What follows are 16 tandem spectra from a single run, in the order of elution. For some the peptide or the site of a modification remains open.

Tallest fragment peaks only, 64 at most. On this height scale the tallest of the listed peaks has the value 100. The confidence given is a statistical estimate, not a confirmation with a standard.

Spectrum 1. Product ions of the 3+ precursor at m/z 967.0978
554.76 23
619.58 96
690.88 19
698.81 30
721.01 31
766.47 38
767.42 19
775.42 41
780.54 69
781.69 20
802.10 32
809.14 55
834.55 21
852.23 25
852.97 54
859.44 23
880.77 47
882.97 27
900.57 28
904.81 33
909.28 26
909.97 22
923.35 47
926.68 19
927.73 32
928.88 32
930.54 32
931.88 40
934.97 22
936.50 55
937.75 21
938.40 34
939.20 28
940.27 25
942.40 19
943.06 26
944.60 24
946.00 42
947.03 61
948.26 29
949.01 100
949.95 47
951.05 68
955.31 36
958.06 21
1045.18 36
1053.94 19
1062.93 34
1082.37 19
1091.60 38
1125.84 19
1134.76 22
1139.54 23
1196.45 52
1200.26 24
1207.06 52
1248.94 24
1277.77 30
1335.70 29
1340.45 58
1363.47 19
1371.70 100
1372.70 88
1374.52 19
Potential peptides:
#1 [TMT6plex]-GGSGSGSGGYGGDRSGGYGGDRSGGYGGDR via the M+1 peak 60%
Explained peaks: y19^2 at 923.35, y25^3 at 775.42, b20^2 at 930.54, y20-H2O^2 at 943.06

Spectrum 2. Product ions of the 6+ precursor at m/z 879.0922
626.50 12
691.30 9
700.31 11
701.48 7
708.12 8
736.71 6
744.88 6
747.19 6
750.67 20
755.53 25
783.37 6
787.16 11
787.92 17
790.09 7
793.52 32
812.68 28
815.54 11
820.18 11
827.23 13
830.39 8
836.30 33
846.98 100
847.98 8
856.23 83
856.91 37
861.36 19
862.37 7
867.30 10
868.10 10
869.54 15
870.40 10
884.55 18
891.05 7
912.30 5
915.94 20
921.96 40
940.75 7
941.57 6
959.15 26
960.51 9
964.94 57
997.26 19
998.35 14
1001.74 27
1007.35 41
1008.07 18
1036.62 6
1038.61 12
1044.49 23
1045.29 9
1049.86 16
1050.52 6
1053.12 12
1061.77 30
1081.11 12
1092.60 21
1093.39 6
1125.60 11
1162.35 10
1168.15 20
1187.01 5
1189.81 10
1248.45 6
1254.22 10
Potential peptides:
#1 [TMT6plex]-EC[Nethylmaleimide]LPPK[TMT6plex]EENSGPEQQQQQEQQQQQQQQQEQHEQHSFRR via the M+1 peak 75%
Explained peaks: b10^2 at 856.23, y22^3 at 964.94, y23^3 at 1007.35, y21^3 at 921.96, y19^3 at 836.30, b14^2 or y16^2 at 1061.77, b9^2 at 812.68, b8^2 at 755.53, y27^3 at 1168.15, b11^2 at 884.55, y13^2 at 869.54, b6^2 at 626.50, b3 at 700.31, b15^2 or y17^2 at 1125.60, b16^2 or y18^2 at 1189.81, y6 at 830.39, y28^3 at 1187.01

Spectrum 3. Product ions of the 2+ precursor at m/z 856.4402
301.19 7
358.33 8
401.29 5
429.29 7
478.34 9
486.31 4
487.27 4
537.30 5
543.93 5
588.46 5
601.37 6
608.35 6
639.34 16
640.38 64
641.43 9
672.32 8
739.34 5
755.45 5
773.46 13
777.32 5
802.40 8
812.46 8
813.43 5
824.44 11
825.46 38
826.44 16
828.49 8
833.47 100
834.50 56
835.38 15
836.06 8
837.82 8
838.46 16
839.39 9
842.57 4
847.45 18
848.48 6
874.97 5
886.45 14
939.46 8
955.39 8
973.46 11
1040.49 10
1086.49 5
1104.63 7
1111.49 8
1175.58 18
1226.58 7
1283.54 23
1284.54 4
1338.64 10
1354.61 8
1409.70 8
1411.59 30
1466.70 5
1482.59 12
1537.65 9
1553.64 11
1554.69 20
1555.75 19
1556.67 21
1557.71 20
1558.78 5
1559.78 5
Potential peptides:
#1 [TMT6plex]-AGAGS[Formyl]ATLSMAYAGAR 90%
Mods: a TMT 6/10/11-plex tag on the N-terminus and formylation on S5 | Calculated monoisotopic mass: 1710.8562 Da
Explained peaks: y15 at 1411.59, y13 at 1283.54, b11 at 1175.58, precursor-H2O^2 at 847.45, b8 at 886.45, b7 at 773.46, b9 at 973.46, b12 at 1338.64, y10 at 1040.49, b15 at 1537.65, b9-H2O at 955.39, y11 at 1111.49, b2 at 358.33, y14 at 1354.61, b13 at 1409.70, b6 at 672.32, y9 at 939.46, b3 at 429.29, b10 at 1104.63, y12 at 1226.58, b1 at 301.19, b5 at 601.37, y6 at 608.35, a3 at 401.29, b14 at 1466.70, y5 at 537.30, b10-H2O at 1086.49, b7-H2O at 755.45, y7 at 739.34, b4 at 486.31, y13 iso1 at 1284.54

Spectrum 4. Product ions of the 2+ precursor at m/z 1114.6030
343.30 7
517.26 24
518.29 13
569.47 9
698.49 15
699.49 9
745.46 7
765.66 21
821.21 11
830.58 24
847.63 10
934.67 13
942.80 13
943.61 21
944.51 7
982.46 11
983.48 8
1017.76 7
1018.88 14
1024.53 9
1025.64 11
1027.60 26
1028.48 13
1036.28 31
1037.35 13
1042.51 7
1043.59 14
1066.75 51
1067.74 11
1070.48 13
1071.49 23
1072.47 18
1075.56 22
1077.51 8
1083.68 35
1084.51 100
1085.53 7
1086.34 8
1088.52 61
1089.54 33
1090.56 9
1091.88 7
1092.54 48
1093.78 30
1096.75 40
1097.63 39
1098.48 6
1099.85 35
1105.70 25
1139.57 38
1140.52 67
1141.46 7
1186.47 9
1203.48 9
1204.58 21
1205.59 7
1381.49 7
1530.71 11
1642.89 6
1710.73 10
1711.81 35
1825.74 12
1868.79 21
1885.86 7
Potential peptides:
#1 [TMT6plex]-LPEELGRDQNTVETLQ[Deamidated]R 55%
#2 [TMT6plex]-LPEELGRDQNTVETLQR via the M+1 peak 25%
#3 [TMT6plex]-LPEELGRDQN[Deamidated]TVETLQR 5%
Either deamidation, or the instrument picked a heavier isotope.
Explained peaks, assuming the first: b8 at 1139.57, y9 at 1089.54, b16^2 at 1027.60, precursor-H2O^2 at 1105.70, y14^2 at 830.58, y9-H2O at 1071.49, y10 at 1204.58, y16-NH3 at 1868.79, y16^2 or y8-H2O at 943.61, y9-H2O iso1 at 1072.47, b4 at 698.49, y16-H2O^2 at 934.67, y13 at 1530.71, y7 at 847.63, b13 at 1710.73, b7 at 1024.53, y9 iso1 at 1090.56, y10-H2O at 1186.47, b3 at 569.47, b4 iso1 at 699.49, b1 at 343.30, b10 at 1381.49, y16 at 1885.86, y10 iso1 at 1205.59, y14-NH3 at 1642.89

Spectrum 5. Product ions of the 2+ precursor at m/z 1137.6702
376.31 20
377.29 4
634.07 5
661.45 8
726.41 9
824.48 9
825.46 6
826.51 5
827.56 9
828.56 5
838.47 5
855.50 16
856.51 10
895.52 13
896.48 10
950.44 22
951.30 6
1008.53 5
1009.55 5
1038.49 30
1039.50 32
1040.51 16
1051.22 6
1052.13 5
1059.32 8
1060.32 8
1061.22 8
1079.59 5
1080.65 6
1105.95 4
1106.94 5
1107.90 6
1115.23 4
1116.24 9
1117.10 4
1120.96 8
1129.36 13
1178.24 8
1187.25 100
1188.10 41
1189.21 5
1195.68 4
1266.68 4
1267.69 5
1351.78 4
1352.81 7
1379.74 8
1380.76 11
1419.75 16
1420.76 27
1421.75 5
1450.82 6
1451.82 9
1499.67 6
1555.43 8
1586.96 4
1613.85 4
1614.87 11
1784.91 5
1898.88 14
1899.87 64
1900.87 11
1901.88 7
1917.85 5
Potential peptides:
#1 [TMT6plex]-RIINEPTAAAIAYGLDK[TMT6plex] 99%
Mods: a TMT 6/10/11-plex tag on the N-terminus and a TMT 6/10/11-plex tag on K17 | Calculated monoisotopic mass: 2273.3149 Da | Termini: one end was not made by the enzyme
Explained peaks: y1 at 376.31, b5 at 855.50, y12 at 1419.75, y6 at 895.52, b5 iso1 at 856.51, y5 at 824.48, a5 at 827.56, b4 at 726.41, y4 at 661.45, b11 at 1379.74, b12 at 1450.82, y5 iso1 at 825.46, y8 at 1079.59, y7 at 1008.53, b5-NH3 at 838.47, y1 iso1 at 377.29, b13 at 1613.85, b10 at 1266.68, b9 at 1195.68, a11 at 1351.78

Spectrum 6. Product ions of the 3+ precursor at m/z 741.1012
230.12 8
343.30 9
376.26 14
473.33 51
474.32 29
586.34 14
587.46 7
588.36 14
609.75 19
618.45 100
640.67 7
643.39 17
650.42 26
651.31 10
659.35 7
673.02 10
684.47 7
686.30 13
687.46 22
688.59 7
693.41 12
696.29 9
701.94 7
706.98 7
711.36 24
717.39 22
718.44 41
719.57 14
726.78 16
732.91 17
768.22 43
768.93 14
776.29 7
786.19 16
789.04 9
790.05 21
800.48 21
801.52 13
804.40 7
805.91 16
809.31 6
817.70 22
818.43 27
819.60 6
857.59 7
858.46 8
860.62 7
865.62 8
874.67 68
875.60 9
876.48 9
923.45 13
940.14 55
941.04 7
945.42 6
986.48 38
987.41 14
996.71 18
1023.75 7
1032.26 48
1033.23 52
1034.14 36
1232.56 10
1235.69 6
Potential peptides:
#1 [TMT6plex]-IMNVIGEPID[Dehydrated]ERGPIK[TMT6plex] 60%
#2 [TMT6plex]-IMNVIGEPIDE[Dehydrated]RGPIK[TMT6plex] 25%
Localization is not certain.
Explained peaks, assuming the first: y9^2 at 618.45, y14^2 at 874.67, y15^2 at 940.14, y12^2 at 768.22, b7 at 986.48, b13^2 at 818.43, y11^2 at 711.36, y13^2 at 817.70, b4 at 687.46, b12^2 at 790.05, b5 at 800.48, y4 at 643.39, y1 at 376.26, b3 at 588.36, b7 iso1 at 987.41, y3 at 586.34, b5 iso1 at 801.52, b15^2 at 923.45, b1 at 343.30, y14-H2O^2 at 865.62, b6 at 857.59, b4 iso1 at 688.59, a4 at 659.35, y9 at 1235.69

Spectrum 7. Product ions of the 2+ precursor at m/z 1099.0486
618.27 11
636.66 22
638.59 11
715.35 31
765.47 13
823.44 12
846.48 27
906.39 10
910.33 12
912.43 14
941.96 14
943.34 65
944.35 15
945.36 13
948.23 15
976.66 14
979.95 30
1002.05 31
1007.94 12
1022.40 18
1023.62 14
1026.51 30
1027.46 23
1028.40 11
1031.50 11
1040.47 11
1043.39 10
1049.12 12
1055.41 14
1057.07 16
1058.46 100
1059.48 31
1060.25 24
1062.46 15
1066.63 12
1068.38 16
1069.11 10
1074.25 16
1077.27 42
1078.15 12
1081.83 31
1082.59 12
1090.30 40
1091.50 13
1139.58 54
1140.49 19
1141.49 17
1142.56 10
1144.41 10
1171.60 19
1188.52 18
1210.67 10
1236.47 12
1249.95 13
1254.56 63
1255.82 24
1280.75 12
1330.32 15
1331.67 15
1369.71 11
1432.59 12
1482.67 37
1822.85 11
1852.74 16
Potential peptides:
#1 [TMT6plex]-DASD[Dehydrated]DLDDLNFFNQK[TMT6plex] 30%
#2 [TMT6plex]-DASDD[Dehydrated]LDDLNFFNQK[TMT6plex] 25%
#3 [TMT6plex]-D[Dehydrated]ASDDLDDLNFFNQK[TMT6plex] 20%
#4 [TMT6plex]-DAS[Dehydrated]DDLDDLNFFNQK[TMT6plex] 10%
Localization is not certain.
Explained peaks, assuming the first: b8 at 1058.46, b7 at 943.34, y8 at 1254.56, y7 at 1139.58, precursor-H2O^2 at 1090.30, y10 at 1482.67, b5 at 715.35, b8 iso1 at 1059.48, y6 at 1026.51, y6 iso1 at 1027.46, y7 iso1 at 1140.49, b9 at 1171.60, y14 at 1852.74, b7 iso1 at 944.35, y5 at 912.43, y4 at 765.47, b11 at 1432.59, y3 at 618.27, y9 at 1369.71, b8-H2O at 1040.47

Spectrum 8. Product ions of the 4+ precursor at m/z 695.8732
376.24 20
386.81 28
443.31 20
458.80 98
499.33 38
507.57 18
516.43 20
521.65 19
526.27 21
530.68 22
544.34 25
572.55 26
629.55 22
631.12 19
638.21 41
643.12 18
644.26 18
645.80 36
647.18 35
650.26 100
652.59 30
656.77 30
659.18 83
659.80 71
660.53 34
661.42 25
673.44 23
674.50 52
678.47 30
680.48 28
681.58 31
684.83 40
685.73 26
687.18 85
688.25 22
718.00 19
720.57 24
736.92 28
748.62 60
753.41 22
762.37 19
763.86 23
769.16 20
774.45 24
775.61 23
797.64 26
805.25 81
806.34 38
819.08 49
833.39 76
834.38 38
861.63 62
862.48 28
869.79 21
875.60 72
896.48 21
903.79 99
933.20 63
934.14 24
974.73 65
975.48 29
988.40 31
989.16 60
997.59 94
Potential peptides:
#1 [TMT6plex]-AAATFNPELIT[Formyl]HILDGSPENTRR 25%
#2 [TMT6plex]-AAAT[Formyl]FNPELITHILDGSPENTRR 15%
#3 [TMT6plex]-AAATFNPELITHILDGS[Formyl]PENTRR 5%
Localization is not certain.
Explained peaks, assuming the first: b6 at 805.25, y15^2 or b14^2 at 875.60, b15^2 at 933.20, y14^2 or b13^2 at 819.08, b6 iso1 at 806.34, y17^2 at 988.40, y6^2 at 386.81, b4 at 544.34, b5-H2O at 673.44, b12-H2O^2 or y13-H2O^2 at 753.41, y11^2 or b10^2 at 629.55, b4-H2O at 526.27, b3 at 443.31, y13^2 or b12^2 at 762.37

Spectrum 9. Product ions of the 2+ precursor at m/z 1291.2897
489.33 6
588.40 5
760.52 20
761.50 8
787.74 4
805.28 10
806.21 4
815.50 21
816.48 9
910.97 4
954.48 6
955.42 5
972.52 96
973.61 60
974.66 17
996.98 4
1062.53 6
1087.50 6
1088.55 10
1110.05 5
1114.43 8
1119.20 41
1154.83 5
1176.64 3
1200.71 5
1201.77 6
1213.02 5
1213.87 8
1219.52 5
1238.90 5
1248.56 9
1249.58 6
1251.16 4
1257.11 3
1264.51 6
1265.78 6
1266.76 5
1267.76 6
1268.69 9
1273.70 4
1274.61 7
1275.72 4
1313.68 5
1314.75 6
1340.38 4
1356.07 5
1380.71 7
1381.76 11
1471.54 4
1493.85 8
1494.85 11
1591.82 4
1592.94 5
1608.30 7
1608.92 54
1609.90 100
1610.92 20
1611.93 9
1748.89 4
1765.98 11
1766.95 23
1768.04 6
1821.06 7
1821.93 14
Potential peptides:
#1 [TMT6plex]-DIK[TMT6plex]PQNLLLDPDTAVLK[TMT6plex] via the M+1 peak 98%
Mods: a TMT 6/10/11-plex tag on the N-terminus, a TMT 6/10/11-plex tag on K3 and a TMT 6/10/11-plex tag on K17 | Calculated monoisotopic mass: 2579.5507 Da
Explained peaks: y7 at 972.52, y7 iso1 at 973.61, b10 at 1608.92, b3 at 815.50, y5 at 760.52, y14 at 1765.98, b10^2 at 805.28, b3 iso1 at 816.48, y5 iso1 at 761.50, b9 at 1493.85, b12 at 1821.06, b8 at 1380.71, y2 at 489.33, b7 at 1267.76, y8 at 1087.50, y7-H2O at 954.48, y10 at 1313.68, y3 at 588.40, y9 at 1200.71, b10-NH3 at 1591.82, y14-NH3 at 1748.89

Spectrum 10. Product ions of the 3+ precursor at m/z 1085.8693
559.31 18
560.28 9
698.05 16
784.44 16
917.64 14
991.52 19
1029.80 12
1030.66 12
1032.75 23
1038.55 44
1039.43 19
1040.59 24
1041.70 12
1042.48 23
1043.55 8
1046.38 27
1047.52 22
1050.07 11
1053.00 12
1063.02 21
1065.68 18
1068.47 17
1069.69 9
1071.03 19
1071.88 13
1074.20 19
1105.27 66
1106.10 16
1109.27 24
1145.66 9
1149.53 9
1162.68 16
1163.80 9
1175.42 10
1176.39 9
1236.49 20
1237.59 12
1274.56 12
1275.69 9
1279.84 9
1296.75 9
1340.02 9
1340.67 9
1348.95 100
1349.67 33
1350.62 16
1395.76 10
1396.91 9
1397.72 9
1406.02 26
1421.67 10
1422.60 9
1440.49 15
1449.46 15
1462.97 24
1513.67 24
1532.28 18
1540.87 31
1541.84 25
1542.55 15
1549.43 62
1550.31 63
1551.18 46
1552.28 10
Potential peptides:
#1 [TMT6plex]-TNN[Deamidated]PQFDEVFYFEVTRPC[Nethylmaleimide]SYSK[TMT6plex] 15%
#2 [TMT6plex]-TNNPQFDEVFYFEVTRPC[Nethylmaleimide]SYSK[TMT6plex] via the M+1 peak 15%
#3 [TMT6plex]-TN[Deamidated]NPQFDEVFYFEVTRPC[Nethylmaleimide]SYSK[TMT6plex] 10%
#4 [TMT6plex]-TNNPQ[Deamidated]FDEVFYFEVTRPC[Nethylmaleimide]SYSK[TMT6plex] 10%
Explained peaks, assuming the first: y19^2 at 1348.95, y15^2 at 1105.27, y6 at 1038.55, y20^2 at 1406.02, y14^2 at 1040.59, y17^2 at 1236.49, y6 iso1 at 1039.43, y9^2 at 698.05, y16^2 at 1162.68, y12^2 at 917.64

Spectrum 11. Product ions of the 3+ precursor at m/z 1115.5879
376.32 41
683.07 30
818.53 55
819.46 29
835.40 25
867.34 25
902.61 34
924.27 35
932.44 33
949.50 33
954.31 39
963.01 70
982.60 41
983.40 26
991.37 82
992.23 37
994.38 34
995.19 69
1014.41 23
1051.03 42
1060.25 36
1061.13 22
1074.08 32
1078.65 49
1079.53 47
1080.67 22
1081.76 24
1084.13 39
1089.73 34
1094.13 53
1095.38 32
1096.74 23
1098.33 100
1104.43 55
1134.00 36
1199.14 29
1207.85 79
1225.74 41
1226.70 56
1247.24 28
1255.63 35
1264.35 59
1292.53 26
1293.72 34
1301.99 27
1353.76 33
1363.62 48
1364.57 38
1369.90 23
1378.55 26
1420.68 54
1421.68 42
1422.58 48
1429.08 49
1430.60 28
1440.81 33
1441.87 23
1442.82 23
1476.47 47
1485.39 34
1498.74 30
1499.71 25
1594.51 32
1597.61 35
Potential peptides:
#1 [TMT6plex]-HVGPGVLSMANAGPNTN[Deamidated]GSQFFIC[Nethylmaleimide]TIK[TMT6plex] 40%
#2 [TMT6plex]-HVGPGVLSMANAGPN[Deamidated]TNGSQFFIC[Nethylmaleimide]TIK[TMT6plex] 20%
#3 [TMT6plex]-HVGPGVLSMAN[Deamidated]AGPNTNGSQFFIC[Nethylmaleimide]TIK[TMT6plex] 15%
Localization is not certain.
Explained peaks, assuming the first: y15^2 at 991.37, b22^2 at 1207.85, y14^2 at 963.01, b23^2 at 1264.35, y4 at 818.53, y6 at 1078.65, b25^2 at 1429.08, y23^2 or b12 at 1363.62, y1 at 376.32, y7 at 1225.74, y17^2 at 1084.13, b21^2 at 1134.00, b26^2 at 1485.39, y9 at 1440.81, y8 at 1353.76, y4 iso1 at 819.46, b24^2 at 1378.55, b16^2 at 867.34, y9 iso1 at 1441.87

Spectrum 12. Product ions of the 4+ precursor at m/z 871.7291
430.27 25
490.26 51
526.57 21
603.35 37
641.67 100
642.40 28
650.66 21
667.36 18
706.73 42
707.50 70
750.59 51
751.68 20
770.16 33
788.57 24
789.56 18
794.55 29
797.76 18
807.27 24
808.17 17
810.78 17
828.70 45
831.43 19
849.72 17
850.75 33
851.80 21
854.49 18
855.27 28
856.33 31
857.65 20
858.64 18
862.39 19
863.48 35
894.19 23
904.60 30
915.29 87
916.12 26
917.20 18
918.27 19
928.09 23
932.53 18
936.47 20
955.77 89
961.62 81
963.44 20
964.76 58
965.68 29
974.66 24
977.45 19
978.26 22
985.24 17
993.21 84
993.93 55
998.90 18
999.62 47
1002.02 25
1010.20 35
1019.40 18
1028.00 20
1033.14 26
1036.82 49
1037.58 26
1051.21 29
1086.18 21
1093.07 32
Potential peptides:
#1 [TMT6plex]-TVPPAVTGVTFLSGGQSEE[Dehydrated]EASINLNAINK[TMT6plex] 10%
#2 [TMT6plex]-TVPPAVTGVTFLSGGQSEEE[Dehydrated]ASINLNAINK[TMT6plex] 10%
#3 [TMT6plex]-TVPPAVTGVTFLSGGQSE[Dehydrated]EEASINLNAINK[TMT6plex] 10%
#4 [TMT6plex]-TVPPAVTGVTFLSGGQSEEEAS[Dehydrated]INLNAINK[TMT6plex] 5%
Localization is not certain.
Explained peaks, assuming the first: b17^2 at 915.29, y17^2 at 993.21, y16^2 at 964.76, y2 at 490.26, y18^2 at 1036.82, y3 at 603.35, y19^2 at 1093.07, b6 at 794.55, b2 at 430.27, y5 at 788.57

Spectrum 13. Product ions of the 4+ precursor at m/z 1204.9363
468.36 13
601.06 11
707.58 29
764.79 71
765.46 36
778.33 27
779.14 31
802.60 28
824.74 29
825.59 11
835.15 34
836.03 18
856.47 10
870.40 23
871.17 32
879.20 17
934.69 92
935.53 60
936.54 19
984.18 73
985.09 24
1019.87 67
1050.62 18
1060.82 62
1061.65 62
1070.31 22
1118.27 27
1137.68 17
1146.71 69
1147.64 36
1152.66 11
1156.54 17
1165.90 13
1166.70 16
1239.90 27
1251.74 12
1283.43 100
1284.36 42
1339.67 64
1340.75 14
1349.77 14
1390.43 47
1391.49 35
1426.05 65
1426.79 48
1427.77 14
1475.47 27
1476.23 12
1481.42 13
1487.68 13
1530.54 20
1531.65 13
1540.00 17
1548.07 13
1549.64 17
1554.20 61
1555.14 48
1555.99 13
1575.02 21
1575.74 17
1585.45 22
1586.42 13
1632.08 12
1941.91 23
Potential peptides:
#1 [TMT6plex]-QSK[TMT6plex]PVTTPEEIAQVATISAN[Deamidated]GDK[TMT6plex]DIGNIISDAMK[TMT6plex]K[TMT6plex] 90%
Mods: a TMT 6/10/11-plex tag on the N-terminus, a TMT 6/10/11-plex tag on K3, deamidation on N20, a TMT 6/10/11-plex tag on K23, a TMT 6/10/11-plex tag on K34 and a TMT 6/10/11-plex tag on K35 | Calculated monoisotopic mass: 4815.6918 Da
Explained peaks: y18^2 at 1283.43, b13^2 at 934.69, b14^2 or y22^3 at 984.18, y15^2 at 1146.71, b15^2 at 1019.87, y21^2 at 1426.05, y19^2 at 1339.67, y13^2 at 1060.82, b9 at 1426.79, y20^2 at 1390.43, b11^2 at 835.15, y11^2 at 824.74, b3 at 802.60, y14^2 or b17-NH3^2 at 1118.27, y22^2 at 1475.47, b10^2 at 778.33, y17^2 at 1239.90, b12^2 at 870.40, b31^2 at 1941.91, b16^2 at 1070.31, b24^2 at 1585.45, y24^2 at 1575.02, y23-H2O^2 at 1530.54, y5 at 1050.62, y6 at 1137.68, b9 iso1 at 1427.77, y4^2 at 468.36, b34^3 or y34-H2O^3 at 1481.42, b7^2 at 601.06

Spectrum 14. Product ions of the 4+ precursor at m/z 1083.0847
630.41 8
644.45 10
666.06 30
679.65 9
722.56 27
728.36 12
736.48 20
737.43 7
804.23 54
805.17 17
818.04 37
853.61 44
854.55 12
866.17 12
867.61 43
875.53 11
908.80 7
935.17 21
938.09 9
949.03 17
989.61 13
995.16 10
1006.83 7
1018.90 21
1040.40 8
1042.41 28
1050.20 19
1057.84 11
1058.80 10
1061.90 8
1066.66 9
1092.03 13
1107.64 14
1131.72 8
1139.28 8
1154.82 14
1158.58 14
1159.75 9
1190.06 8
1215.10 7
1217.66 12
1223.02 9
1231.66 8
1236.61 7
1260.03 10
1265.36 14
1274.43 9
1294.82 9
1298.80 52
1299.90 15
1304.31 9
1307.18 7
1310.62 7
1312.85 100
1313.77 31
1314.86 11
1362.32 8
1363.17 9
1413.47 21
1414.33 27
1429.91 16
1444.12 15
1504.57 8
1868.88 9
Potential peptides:
#1 [TMT6plex]-K[TMT6plex]GSITSVQAIYVPADDLTDPAPATTFAHLDATTVLS[Formyl]R 10%
#2 [TMT6plex]-K[TMT6plex]GSITSVQAIYVPADDLTDPAPATTFAHLDAT[Formyl]TVLSR 5%
#3 [TMT6plex]-K[TMT6plex]GSITSVQAIYVPADDLTDPAPATTFAHLDATT[Formyl]VLSR 5%
Localization is not certain.
Explained peaks, assuming the first: y25^2 at 1312.85, b11^2 at 804.23, b12^2 at 853.61, b9^2 at 666.06, b10^2 at 722.56, y18^2 at 949.03, y27^2 or b10 at 1444.12, b19^2 at 1217.66, y25^3 at 875.53, b15^2 at 995.16, b2 at 644.45, b7 at 1131.72, y26^2 at 1362.32, a8 at 1231.66, b8^2 at 630.41, y19^2 at 1006.83, y26^3 at 908.80

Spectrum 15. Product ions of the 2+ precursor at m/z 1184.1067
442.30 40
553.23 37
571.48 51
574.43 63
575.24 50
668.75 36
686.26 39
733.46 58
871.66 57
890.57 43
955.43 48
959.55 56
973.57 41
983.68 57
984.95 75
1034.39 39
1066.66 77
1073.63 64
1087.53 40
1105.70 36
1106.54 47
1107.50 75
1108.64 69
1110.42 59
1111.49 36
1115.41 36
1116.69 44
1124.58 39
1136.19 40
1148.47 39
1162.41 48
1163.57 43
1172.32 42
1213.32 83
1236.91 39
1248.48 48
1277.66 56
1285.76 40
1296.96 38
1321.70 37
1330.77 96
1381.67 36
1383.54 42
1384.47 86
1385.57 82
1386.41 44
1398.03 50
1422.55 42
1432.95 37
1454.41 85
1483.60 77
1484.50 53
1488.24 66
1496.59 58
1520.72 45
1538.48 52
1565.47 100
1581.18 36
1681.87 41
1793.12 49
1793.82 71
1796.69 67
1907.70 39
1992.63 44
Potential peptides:
#1 [TMT6plex]-MVNPTVFFDITADDEPLGR via the M+1 peak 50%
Explained peaks: b3 at 574.43, b6 at 871.66, y5 at 571.48, y16 at 1793.12, y9 at 973.57, y4 at 442.30, y6 at 686.26

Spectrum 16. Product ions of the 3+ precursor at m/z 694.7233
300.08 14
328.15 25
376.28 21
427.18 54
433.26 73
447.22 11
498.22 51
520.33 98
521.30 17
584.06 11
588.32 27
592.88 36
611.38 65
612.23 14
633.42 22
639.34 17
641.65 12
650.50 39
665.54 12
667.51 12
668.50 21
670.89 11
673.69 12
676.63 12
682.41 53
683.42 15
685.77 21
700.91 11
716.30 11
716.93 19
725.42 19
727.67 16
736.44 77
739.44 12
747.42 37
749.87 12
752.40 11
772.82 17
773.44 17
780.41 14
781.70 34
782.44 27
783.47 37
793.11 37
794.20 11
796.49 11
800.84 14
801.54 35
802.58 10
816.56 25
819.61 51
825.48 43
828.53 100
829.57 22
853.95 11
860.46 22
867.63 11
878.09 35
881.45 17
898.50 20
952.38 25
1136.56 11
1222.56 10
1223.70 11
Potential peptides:
#1 C[Nethylmaleimide]VVALATDPNILNLSGK[TMT6plex] 99%
Mods: N-ethylmaleimide on C1 and a TMT 6/10/11-plex tag on K17 | Calculated monoisotopic mass: 2081.1394 Da
Explained peaks: y14^2 at 828.53, y3 at 520.33, y12^2 at 736.44, y2 at 433.26, b5 at 611.38, b3 at 427.18, b6 at 682.41, b4 or b9^2 at 498.22, b15^2 at 825.48, y10^2 at 650.50, y5 at 747.42, y13^2 at 793.11, b7 at 783.47, y9^2 at 592.88, y15^2 at 878.09, b14^2 at 781.70, b2 at 328.15, b15-H2O^2 at 816.56, y4 at 633.42, y6 at 860.46, y1 at 376.28, b12^2 at 668.50, b8 at 898.50, b13^2 at 725.42, y3 iso1 at 521.30, b6 iso1 at 683.42, a2 at 300.08, b5 iso1 at 612.23, b16^2 at 853.95, y11^2 at 700.91, y9-H2O^2 at 584.06, b11 at 1222.56

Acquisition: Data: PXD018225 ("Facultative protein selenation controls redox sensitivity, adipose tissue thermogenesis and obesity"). Organism: Mus musculus. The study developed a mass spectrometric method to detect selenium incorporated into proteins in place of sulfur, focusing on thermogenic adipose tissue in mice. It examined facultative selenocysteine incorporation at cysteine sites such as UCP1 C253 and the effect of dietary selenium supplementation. Digested with trypsin. Data were collected with CID fragmentation on LTQ Orbitrap Velos. MS2 resolution: low (0.5 m/z tolerance).